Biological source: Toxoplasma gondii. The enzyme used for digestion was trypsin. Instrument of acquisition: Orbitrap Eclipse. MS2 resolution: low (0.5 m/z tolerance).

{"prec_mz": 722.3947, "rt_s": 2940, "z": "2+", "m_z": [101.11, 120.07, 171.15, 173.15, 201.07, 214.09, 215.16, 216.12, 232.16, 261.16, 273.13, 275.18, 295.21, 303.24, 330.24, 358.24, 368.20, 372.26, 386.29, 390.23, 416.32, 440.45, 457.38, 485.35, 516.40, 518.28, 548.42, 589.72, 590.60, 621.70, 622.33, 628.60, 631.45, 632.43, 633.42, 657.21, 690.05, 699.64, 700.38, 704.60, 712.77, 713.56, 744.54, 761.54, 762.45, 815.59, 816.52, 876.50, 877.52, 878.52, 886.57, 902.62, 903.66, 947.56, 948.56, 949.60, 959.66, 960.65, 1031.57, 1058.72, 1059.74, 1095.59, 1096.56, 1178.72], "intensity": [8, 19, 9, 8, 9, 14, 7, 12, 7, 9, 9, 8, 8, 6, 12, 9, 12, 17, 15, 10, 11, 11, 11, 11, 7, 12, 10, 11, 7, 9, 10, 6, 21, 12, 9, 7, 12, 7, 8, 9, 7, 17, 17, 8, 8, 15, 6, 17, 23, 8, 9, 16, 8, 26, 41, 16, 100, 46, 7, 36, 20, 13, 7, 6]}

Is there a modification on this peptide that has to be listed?
No, none.

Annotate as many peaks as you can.
261.16 = y3; 390.23 = y4; 518.28 = y5; 631.45 = y6; 744.54 = y7; 815.59 = y8; 902.62 = y9; 959.66 = y10; 1058.72 = y11; 171.15 = b2; 386.29 = b4; 485.35 = b5; 700.38 = b8; 372.26 = y4-H2O; 628.60 = y13-H2O²⁺; 358.24 = a4; 457.38 = a5; 713.56 = precursor-H2O²⁺; 816.52 = y8 isotope; 903.66 = y9 isotope; 960.65 = y10 isotope; 1059.74 = y11 isotope

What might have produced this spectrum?
IGSQVGSALLQEGGK, probability 99%

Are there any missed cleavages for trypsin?
No site was missed.

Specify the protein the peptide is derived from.
COPI associated protein (TGME49_267300, A0A125YXB7), residues 76 to 90.